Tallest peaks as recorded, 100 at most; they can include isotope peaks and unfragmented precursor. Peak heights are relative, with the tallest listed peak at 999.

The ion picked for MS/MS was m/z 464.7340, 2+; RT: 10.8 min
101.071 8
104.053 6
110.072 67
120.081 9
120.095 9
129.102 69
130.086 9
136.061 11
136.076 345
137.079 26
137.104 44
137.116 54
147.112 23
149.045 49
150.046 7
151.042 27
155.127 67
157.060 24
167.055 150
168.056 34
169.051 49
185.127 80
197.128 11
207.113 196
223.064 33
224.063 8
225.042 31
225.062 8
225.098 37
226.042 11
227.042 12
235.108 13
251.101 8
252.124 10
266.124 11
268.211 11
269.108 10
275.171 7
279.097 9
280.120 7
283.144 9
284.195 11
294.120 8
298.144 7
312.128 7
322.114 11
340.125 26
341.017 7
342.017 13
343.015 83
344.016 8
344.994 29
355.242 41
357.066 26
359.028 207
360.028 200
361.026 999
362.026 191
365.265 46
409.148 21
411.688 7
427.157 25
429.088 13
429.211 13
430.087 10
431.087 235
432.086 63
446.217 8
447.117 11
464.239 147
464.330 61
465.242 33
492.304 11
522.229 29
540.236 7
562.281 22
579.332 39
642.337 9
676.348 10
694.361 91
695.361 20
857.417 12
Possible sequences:
  AYDSHSLK(+8.01) [98%]
Mods: a heavy SILAC label on K8
Monoisotopic mass: 927.4541 Da
Error: -0.8 ppm
Explained intensity: 25%
Backbone bonds with an ion: 7 of 7
Species: Homo sapiens
Order taken from the database: none
Marked peaks: 110.07 [immonium H], 136.08 [immonium Y], 137.08 [immonium Y M+1], 137.12 [y1-H2O], 155.13 [y1], 207.11 [a2], 235.11 [b2], 268.21 [y2], 294.12 [internal SHS-H2O], 312.13 [internal SHS], 322.11 [internal DSH-H2O], 340.13 [internal DSH], 355.24 [y3], 427.16 [internal DSHS], 429.21 [y7^2+], 492.30 [y4], 579.33 [y5], 676.35 [y6-H2O], 694.36 [y6], 695.36 [y6 M+1], 857.42 [y7]

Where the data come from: The biological material was derived from Homo sapiens. Experimental condition: strain: HEK293T; material: nuclear extract pull-down; extract: mononucleosome pull-down, in-gel digest; bait: H2AK119ub1 mononucleosome and unmodified H2A mononucleosome mixed. Peptides were generated by digestion with trypsin. Instrument: Q Exactive (fragmentation by HCD).